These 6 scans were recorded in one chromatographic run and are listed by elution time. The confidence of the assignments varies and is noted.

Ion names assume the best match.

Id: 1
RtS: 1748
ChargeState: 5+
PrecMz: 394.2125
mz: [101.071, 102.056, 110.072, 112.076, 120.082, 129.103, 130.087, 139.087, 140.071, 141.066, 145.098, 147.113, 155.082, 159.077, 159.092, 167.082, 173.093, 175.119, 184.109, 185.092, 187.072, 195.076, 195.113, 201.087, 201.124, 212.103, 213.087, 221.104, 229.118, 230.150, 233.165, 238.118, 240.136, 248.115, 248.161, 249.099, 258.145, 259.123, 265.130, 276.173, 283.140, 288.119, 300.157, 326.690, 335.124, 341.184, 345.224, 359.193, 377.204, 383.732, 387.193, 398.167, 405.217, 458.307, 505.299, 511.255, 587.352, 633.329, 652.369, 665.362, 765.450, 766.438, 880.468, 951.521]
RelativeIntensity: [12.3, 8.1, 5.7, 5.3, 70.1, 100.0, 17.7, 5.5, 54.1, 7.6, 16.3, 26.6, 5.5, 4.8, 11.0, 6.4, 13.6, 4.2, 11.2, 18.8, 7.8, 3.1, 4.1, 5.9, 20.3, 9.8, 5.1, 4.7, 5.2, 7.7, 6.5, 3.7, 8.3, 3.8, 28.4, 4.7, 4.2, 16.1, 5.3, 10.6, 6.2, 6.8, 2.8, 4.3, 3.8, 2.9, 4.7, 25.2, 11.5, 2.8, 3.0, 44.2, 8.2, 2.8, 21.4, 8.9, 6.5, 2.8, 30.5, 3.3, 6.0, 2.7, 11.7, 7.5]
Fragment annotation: none made
Proposed sequence: no confident match

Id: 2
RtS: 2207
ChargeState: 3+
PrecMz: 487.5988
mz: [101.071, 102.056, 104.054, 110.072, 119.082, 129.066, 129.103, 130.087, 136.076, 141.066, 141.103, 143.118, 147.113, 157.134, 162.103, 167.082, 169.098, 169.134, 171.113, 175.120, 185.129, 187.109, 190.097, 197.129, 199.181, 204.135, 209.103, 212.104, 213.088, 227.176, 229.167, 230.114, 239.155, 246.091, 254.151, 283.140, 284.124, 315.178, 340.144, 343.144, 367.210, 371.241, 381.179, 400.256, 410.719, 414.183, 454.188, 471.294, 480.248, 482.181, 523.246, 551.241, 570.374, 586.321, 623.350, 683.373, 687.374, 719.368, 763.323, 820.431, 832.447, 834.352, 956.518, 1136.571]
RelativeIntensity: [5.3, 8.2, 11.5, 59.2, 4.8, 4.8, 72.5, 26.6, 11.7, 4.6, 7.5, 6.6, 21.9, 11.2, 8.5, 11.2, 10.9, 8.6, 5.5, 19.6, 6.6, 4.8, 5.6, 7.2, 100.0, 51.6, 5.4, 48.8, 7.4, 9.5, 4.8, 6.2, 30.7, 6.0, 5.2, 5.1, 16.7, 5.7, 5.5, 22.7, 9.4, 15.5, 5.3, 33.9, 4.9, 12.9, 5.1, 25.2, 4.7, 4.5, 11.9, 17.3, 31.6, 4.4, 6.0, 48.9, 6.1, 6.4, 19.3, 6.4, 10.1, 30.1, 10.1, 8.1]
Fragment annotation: 104.05: imm M, 110.07: imm H, 129.10: y1-H2O, 130.09: y1-NH3, 141.10: internal AP-CO, 147.11: y1, 169.10: internal AP, 169.13: internal PV-CO, 187.11: y2-NH3, 197.13: internal PV, 199.18: a2, 204.14: y2, 209.10: internal AH, 212.10: internal PN, 213.09: internal PD, 227.18: b2, 246.09: internal NM, 254.15: internal PVG, 284.12: internal PDA, 340.14: internal MAH, 343.14: internal PNM, 381.18: internal PDAP, 400.26: y4, 410.72: y8++, 414.18: internal PNMA, 454.19: internal NMAH, 471.29: y5, 480.25: internal PDAPV, 551.24: internal PNMAH, 586.32: y6, 683.37: y7, 820.43: y8
Proposed sequence: LIPNMAHPDAPVGK as its M+1 isotope [high, 90%]
Modified residues: none; Elemental formula: C65H106N18O18S; Monoisotopic mass: 1458.7653 Da; Matched intensity: 67%; Order taken from the database: P3-A6, P11-V12

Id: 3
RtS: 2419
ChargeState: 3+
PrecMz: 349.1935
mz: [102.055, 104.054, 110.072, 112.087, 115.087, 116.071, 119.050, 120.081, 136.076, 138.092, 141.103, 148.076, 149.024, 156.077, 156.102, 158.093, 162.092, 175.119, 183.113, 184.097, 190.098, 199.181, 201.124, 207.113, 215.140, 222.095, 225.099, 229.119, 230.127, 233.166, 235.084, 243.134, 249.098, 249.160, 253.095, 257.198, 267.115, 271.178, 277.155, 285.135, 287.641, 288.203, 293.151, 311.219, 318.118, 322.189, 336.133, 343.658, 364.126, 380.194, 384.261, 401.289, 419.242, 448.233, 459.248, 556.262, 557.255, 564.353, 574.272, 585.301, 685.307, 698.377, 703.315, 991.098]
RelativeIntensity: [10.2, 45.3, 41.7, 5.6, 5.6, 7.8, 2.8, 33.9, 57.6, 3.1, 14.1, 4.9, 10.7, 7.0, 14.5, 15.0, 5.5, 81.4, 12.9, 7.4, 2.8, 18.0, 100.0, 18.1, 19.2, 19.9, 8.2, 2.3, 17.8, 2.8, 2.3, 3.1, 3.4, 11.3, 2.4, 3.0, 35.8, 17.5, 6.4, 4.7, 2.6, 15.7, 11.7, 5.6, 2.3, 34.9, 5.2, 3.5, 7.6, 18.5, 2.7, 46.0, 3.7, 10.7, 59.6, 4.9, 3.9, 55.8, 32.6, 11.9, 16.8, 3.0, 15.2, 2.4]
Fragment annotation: 110.07: imm H, 112.09: imm R-NH3, 120.08: imm F, 158.09: y1-NH3, 175.12: y1, 207.11: a2, 271.18: y2-NH3, 288.20: y2, 293.15: y4++, 448.23: y3, 585.30: y4, 698.38: y5
Proposed sequence: SFIIHC[Carbamidomethyl]LR [moderate, 80%]

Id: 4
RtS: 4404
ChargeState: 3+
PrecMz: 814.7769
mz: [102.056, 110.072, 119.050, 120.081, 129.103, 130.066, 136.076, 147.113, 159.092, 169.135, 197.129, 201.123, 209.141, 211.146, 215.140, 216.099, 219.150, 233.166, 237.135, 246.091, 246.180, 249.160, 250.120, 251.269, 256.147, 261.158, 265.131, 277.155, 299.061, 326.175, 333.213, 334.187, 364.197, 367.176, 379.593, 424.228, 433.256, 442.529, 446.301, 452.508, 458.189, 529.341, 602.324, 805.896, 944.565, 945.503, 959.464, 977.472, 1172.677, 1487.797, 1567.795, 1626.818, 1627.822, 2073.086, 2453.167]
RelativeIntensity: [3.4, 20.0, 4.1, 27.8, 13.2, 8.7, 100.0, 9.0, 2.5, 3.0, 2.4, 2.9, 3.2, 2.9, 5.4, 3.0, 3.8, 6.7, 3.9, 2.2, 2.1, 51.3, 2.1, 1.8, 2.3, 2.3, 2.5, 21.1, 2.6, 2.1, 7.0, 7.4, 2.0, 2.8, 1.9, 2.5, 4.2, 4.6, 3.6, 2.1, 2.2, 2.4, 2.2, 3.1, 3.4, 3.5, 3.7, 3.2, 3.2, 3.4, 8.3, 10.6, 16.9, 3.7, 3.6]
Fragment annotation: 102.06: imm E, 110.07: imm H, 120.08: imm F, 129.10: y1-H2O, 136.08: imm Y, 147.11: y1, 159.09: imm W, 169.14: internal VP-CO, 197.13: internal VP, 201.12: internal IS, 209.14: internal VH-CO, 215.14: y4-NH3++, 233.17: internal LF-CO, 237.14: internal VH, 246.18: y2, 249.16: a2, 261.16: internal LF, 277.16: b2, 333.21: y3, 334.19: internal PVH, 424.23: b3, 433.26: internal VPVH, 446.30: y4, 458.19: internal QEAE, 602.32: b5-H2O, 1487.80: y13
Proposed sequence: YLFVPVHVQEAESPWTLISVK [high, 90%]
Modified residues: none; Elemental formula: C117H176N26O31; Monoisotopic mass: 2441.2995 Da; Matched intensity: 73%; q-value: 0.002; Source protein: Methyl-accepting chemotaxis protein (FUT82_12410, A0AAE6IUZ8); Order taken from the database: Y1-L2, V4-V8, Q9-L17

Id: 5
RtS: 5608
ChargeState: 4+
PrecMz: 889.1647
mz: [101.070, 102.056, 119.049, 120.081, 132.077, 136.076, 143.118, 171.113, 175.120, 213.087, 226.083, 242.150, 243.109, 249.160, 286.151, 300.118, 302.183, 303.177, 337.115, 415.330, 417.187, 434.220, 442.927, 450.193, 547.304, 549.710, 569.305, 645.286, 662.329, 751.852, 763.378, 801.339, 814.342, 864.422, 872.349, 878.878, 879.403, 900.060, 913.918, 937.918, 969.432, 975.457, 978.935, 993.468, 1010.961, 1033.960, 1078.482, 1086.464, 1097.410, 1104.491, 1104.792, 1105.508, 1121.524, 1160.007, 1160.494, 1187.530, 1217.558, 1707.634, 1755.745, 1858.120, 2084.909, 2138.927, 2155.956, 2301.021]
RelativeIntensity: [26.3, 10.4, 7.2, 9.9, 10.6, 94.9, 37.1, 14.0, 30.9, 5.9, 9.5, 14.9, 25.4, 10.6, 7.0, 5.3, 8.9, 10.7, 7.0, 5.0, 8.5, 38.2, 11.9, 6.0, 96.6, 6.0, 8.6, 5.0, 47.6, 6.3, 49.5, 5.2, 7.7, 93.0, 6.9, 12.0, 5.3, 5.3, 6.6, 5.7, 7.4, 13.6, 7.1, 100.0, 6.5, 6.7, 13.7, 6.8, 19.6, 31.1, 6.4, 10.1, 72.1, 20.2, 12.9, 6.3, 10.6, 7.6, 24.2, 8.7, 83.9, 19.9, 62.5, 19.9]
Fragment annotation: none made
Proposed sequence: no peptide assigned

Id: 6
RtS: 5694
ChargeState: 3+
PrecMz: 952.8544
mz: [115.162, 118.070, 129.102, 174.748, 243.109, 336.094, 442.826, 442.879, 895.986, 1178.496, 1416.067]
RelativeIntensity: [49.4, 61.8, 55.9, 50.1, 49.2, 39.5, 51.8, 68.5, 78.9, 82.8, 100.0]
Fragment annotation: none made
Proposed sequence: unassigned

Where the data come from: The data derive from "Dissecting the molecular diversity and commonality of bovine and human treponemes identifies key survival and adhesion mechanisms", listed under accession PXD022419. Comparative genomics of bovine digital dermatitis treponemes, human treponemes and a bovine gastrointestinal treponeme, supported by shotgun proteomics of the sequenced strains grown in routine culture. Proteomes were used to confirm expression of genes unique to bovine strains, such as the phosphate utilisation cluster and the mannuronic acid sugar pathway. Recorded for this sample: material: cell pellet. The digesting enzyme was trypsin. For these measurements the instrument was Q Exactive.